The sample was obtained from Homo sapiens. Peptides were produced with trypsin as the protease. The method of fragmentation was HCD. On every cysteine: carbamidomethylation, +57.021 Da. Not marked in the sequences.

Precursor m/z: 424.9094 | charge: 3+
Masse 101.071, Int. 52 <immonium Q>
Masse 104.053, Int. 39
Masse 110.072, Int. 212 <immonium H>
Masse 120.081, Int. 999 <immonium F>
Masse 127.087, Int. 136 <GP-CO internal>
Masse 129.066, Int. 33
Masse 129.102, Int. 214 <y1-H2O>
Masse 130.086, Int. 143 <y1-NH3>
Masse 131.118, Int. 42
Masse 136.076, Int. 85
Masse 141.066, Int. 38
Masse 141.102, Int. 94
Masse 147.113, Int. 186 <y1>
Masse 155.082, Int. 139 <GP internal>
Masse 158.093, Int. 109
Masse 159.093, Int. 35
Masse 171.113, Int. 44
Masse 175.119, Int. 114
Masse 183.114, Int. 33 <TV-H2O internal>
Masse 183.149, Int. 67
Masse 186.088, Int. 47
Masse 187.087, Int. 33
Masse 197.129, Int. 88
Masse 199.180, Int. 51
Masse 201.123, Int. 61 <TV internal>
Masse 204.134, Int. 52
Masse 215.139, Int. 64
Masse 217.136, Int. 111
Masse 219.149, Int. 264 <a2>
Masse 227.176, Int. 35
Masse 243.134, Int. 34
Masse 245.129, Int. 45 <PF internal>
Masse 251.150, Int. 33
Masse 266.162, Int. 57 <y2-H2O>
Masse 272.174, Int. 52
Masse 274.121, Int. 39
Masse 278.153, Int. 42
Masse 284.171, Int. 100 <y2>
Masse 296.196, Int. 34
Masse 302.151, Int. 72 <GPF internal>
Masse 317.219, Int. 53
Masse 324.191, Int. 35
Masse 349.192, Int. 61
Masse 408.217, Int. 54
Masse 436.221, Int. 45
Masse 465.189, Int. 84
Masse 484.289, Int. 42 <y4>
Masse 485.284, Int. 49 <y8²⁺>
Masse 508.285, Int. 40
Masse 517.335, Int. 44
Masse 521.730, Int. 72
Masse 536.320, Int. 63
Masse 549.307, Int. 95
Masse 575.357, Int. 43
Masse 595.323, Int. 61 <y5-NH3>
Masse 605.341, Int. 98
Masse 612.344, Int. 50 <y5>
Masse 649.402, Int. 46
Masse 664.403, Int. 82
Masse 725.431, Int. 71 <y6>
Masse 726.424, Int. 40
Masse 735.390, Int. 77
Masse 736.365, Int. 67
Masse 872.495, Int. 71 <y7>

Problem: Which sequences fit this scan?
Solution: FVGPFLQTVHK (confidence 0.99)